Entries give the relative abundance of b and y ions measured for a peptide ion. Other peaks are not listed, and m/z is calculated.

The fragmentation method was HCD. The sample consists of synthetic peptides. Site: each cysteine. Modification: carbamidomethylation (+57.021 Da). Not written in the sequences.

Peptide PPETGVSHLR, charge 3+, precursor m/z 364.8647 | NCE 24
175.119	15	y1
213.135	9	y3(2+)
256.651	17	y4(2+)
288.203	14	y2
385.219	7	y7(2+)
403.196	9	b8(2+)
425.262	15	y3
449.741	8	y8(2+)
482.225	13	b5
498.267	100	y9(2+)
512.294	27	y4
581.293	14	b6
668.384	5	y6
769.432	20	y7
898.474	6	y8

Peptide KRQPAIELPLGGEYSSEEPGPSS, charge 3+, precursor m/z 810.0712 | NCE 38
106.050	7	y1
193.082	12	y2
285.203	8	b2
290.135	79	y3
347.156	32	y4
412.243	11	b7(2+)
413.262	8	b3
444.209	100	y5
468.785	7	b8(2+)
517.311	7	b9(2+)
581.352	10	b5
630.875	7	b12(2+)
694.436	11	b6
695.396	16	b13(2+)
823.478	52	b7
936.562	33	b8
1146.699	6	b10
1260.742	6	b12

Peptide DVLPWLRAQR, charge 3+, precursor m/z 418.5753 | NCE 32
175.119	10	y1
215.103	18	b2
265.662	1	y4(2+)
303.178	1	y2
322.204	3	y5(2+)
328.187	1	b3
374.215	3	y3
415.243	12	y6(2+)
425.239	1	b4
463.770	100	y7(2+)
520.312	65	y8(2+)
530.316	1	y4
569.846	1	y9(2+)
643.400	1	y5
829.479	1	y6
926.532	1	y7

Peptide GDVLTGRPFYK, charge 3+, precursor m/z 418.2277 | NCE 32
147.113	62	y1
173.056	32	b2
272.124	20	b3
310.176	22	y2
384.214	16	y6(2+)
385.208	2	b4
434.737	100	y7(2+)
457.245	3	y3
491.279	86	y8(2+)
540.814	11	y9(2+)
554.297	15	y4
710.398	3	y5
767.420	41	y6
868.468	90	y7
981.552	12	y8

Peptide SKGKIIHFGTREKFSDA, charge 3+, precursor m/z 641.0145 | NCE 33
137.081	4	b3(2+)
205.082	9	y2
216.134	38	b2
292.114	3	y3
382.742	5	b7(2+)
401.251	8	b4
505.749	3	y9(2+)
514.335	7	b5
579.283	8	y10(2+)
627.419	5	b6
647.812	34	y11(2+)
704.354	21	y12(2+)
741.931	7	b13(2+)
760.896	28	y13(2+)
764.478	7	b7
824.944	10	y14(2+)
853.455	100	y15(2+)
953.469	4	y8
1010.490	22	y9
1157.559	22	y10
1294.617	13	y11

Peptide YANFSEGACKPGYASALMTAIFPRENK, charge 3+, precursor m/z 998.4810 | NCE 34
147.113	11	y1
235.108	40	b2
261.156	8	y2
349.151	78	b3
496.219	9	b4
583.251	7	b5
603.819	7	y10(2+)
643.352	66	y5
790.421	78	y6
894.406	9	b17(2+)
903.505	70	y7
933.483	15	y17(2+)
974.542	68	y8
997.530	11	y18(2+)
1075.589	100	y9
1077.545	18	y19(2+)
1141.575	16	y21(2+)
1206.630	89	y10
1249.612	28	y23(2+)
1319.714	22	y11
1390.751	10	y12
1477.783	15	y13
1548.820	11	y14
1865.958	18	y17

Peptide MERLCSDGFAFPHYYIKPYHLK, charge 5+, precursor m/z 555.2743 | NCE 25
147.113	12	y1
209.099	2	b3(2+)
260.197	4	y2
261.090	10	b2
265.641	2	b4(2+)
329.190	18	y5(2+)
345.657	15	b5(2+)
389.173	6	b6(2+)
397.256	2	y3
417.191	5	b3
446.686	26	b7(2+)
454.584	3	y10(3+)
475.197	5	b8(2+)
486.935	33	y11(3+)
516.896	2	b13(3+)
530.276	15	b4
535.957	13	y12(3+)
559.636	20	y13(3+)
560.319	13	y4
584.250	6	b10(2+)
608.659	14	y14(3+)
612.842	11	y9(2+)
627.666	28	y15(3+)
657.372	42	y5
666.009	12	y16(3+)
681.372	20	y10(2+)
690.306	11	b5
695.019	12	y17(3+)
729.898	100	y11(2+)
748.363	3	y18(3+)
777.338	5	b6
803.432	29	y12(2+)
838.951	42	y13(2+)
892.365	5	b7
912.485	4	y14(2+)
937.903	5	b15(2+)
940.996	5	y15(2+)
949.387	8	b8
1061.614	3	y8

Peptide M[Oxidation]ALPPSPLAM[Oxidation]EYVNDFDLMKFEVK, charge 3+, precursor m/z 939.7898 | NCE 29
147.113	8	y1
219.080	78	b2
246.181	9	y2
332.164	100	b3
375.224	3	y3
522.292	12	y4
650.387	6	y5
693.342	2	y11(2+)
781.428	6	y6
824.408	5	y13(2+)
894.475	8	b9
997.966	3	y16(2+)
1009.539	4	y8
1103.034	3	y18(2+)
1148.539	3	b20(2+)
1156.607	7	y9
1195.076	4	y20(2+)
1243.603	42	y21(2+)
1271.634	4	y10
1385.677	4	y11

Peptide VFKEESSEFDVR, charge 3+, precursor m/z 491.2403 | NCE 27
175.119	10	y1
195.111	1	y3(2+)
247.144	12	b2
268.645	15	y4(2+)
274.187	100	y2
317.166	2	b5(2+)
333.166	1	y5(2+)
360.682	3	b6(2+)
375.239	1	b3
376.682	2	y6(2+)
389.214	36	y3
404.198	2	b7(2+)
420.198	1	y7(2+)
468.719	4	b8(2+)
504.282	3	b4
536.283	75	y4
542.253	1	b9(2+)
599.767	1	b10(2+)
613.288	48	y10(2+)
633.324	6	b5
649.301	1	b11(2+)
665.325	31	y5
686.823	68	y11(2+)
720.356	7	b6
752.357	15	y6
807.388	6	b7
839.389	7	y7
936.431	9	b8
968.432	6	y8
1097.475	16	y9
1198.526	1	b10

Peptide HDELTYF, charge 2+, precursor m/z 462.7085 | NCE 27
166.086	100	y1
253.093	8	b2
298.637	2	b5(2+)
329.150	27	y2
382.136	16	b3
495.220	21	b4
596.267	33	b5
759.331	25	b6

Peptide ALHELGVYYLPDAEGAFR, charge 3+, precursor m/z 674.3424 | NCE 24
175.119	1	y1
185.128	1	b2
322.187	2	y2
393.224	1	y3
431.706	57	y8(2+)
442.237	4	b8(2+)
450.246	6	y4
451.230	1	b4
488.248	7	y9(2+)
523.769	10	b9(2+)
564.314	2	b5
579.289	3	y5
580.311	2	b10(2+)
621.336	2	b6
650.326	9	y6
720.404	12	b7
765.353	8	y7
862.405	100	y8
883.467	29	b8
975.489	5	y9
975.491	5	y17(2+)
1046.531	32	b9
1138.553	2	y10
1159.615	14	b10

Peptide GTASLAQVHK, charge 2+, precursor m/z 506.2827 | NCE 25
147.113	36	y1
159.076	35	b2
230.114	10	b3
284.172	27	y2
317.146	20	b4
348.214	5	y6(2+)
383.240	12	y3
391.730	37	y7(2+)
427.248	100	y8(2+)
430.230	9	b5
477.772	16	y9(2+)
511.299	26	y4
582.336	96	y5
629.325	8	b7
695.420	40	y6
728.394	9	b8
782.452	71	y7
853.489	52	y8
865.453	21	b9

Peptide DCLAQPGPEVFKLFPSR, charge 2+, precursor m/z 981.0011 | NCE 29
175.119	4	y1
276.065	20	b2
359.204	11	y3
389.149	28	b3
460.186	22	b4
506.272	7	y4
588.245	4	b5
610.345	3	y10(2+)
619.356	4	y5
638.856	3	y11(2+)
685.297	2	b6
687.382	42	y12(2+)
747.451	3	y6
751.412	3	y13(2+)
786.930	2	y14(2+)
843.472	4	y15(2+)
894.520	6	y7
923.488	4	y16(2+)
993.588	2	y8
1219.683	4	y10
1276.705	8	y11
1373.758	100	y12
1455.730	3	b13
1501.816	7	y13
1572.853	4	y14
1602.798	4	b14

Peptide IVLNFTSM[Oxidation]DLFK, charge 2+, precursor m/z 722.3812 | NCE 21
147.113	10	y1
213.160	89	b2
294.181	15	y2
326.244	29	b3
407.265	3	y3
440.287	19	b4
502.742	3	y8(2+)
522.292	6	y4
559.763	7	y9(2+)
587.355	20	b5
616.305	100	y10(2+)
665.839	10	y11(2+)
669.328	7	y5
688.403	4	b6
756.360	27	y6
775.435	1	b7
857.407	62	y7
922.470	2	b8
1004.476	42	y8
1037.497	3	b9
1118.519	58	y9
1150.581	5	b10
1231.603	62	y10
1297.650	4	b11
1330.671	3	y11